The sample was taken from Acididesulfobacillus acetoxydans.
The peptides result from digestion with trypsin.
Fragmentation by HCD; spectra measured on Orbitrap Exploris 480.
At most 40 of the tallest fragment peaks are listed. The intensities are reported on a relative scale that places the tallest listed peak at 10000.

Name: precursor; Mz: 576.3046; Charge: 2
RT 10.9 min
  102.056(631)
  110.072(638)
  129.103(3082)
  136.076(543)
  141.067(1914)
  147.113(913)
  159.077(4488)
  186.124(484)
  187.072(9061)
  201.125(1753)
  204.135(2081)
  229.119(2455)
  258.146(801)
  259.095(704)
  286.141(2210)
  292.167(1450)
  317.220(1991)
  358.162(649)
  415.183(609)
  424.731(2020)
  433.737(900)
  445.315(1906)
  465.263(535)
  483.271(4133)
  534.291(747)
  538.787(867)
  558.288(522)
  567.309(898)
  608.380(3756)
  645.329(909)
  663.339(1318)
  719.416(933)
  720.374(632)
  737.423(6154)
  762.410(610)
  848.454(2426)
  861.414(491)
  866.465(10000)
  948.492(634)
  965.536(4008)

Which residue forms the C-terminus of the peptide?
Residue: lysine (K).

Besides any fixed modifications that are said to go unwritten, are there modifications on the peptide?
No, none.

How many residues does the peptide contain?
It has 10 residues.

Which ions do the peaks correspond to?
y1 +K	147.113
y2 +G	204.135
y3 +L	317.220
y4 +K	445.315
y5 +Y	608.380
y6 +E	737.423
y7 +E	866.465
y7^2	433.737
y8 +V	965.536
y8^2	483.271
b2 +GE	187.072
b3 +V	286.141
b4 +E	415.183
y1-H2O	129.103
y2-H2O	186.124
y6-H2O	719.416
y7-H2O	848.454
y7-H2O^2	424.731
y9-H2O^2	538.787
a2	159.077
a3	258.146
internal EV-CO	201.125
internal EV	229.119
internal EE	259.095
internal YK	292.167
internal EVE	358.162
internal EYKL	534.291
imm(E)	102.056
imm(Y)	136.076

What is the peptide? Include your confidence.
GEVEEYKLGK - 0.99

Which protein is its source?
Glutamate synthase, alpha subunit, C-terminal (DEACI_1344, A0A8S0WX29), residues 181 to 190.

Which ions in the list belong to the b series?
b2, b3 and b4.

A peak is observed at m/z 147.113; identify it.
m/z 147.113: y1, the last residue (K), charge 1+.